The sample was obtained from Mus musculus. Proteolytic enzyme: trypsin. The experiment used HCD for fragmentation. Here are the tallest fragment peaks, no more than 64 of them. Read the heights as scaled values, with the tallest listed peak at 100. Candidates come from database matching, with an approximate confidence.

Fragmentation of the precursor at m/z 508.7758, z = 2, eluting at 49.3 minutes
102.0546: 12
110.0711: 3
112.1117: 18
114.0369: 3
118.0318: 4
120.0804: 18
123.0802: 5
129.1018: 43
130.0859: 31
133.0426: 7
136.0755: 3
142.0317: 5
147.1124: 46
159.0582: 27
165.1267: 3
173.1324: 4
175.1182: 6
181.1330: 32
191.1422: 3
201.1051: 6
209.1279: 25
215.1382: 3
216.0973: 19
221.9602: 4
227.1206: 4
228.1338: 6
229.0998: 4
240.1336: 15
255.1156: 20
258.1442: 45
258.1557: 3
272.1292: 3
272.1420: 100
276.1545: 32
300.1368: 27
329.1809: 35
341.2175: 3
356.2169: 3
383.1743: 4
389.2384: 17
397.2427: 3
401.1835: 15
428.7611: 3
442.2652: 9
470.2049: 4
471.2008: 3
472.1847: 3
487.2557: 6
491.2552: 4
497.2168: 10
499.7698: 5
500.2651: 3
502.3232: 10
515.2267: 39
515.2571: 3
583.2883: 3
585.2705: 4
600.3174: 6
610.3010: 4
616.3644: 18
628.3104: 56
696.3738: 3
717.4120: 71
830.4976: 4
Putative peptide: [Delta:H(2)C(2)]-C[Carbamidomethyl]LTNLIEK
Certainty: 90%
Not ruled out: -
PTMs: an acetaldehyde adduct on the N-terminus and carbamidomethylation on C1 | Share of listed intensity explained: 75% | Backbone bonds with an ion: 7 of 7 | Measured neutral mass: 1015.537 Da | Order not shown by the fragments: none
Peak annotations:
- 102.0546: immonium E
- 129.1018: y1-H2O
- 130.0859: y1-NH3
- 133.0426: immonium C(cam)
- 147.1124: y1
- 159.0582: a1
- 215.1382: int(LT)
- 216.0973: int(TN)
- 228.1338: int(NL)
- 258.1442: y2-H2O
- 272.1420: a2
- 276.1545: y2
- 300.1368: b2
- 329.1809: int(LTN)
- 341.2175: int(NLI)
- 356.2169: int(LIE)
- 383.1743: b3-H2O
- 389.2384: y3
- 401.1835: b3
- 442.2652: int(LTNL)
- 497.2168: b4-H2O
- 499.7698: precursor-H2O++
- 500.2651: precursor-NH3++
- 502.3232: y4
- 515.2267: b4
- 600.3174: a5
- 610.3010: b5-H2O
- 616.3644: y5
- 628.3104: b5
- 717.4120: y6
- 830.4976: y7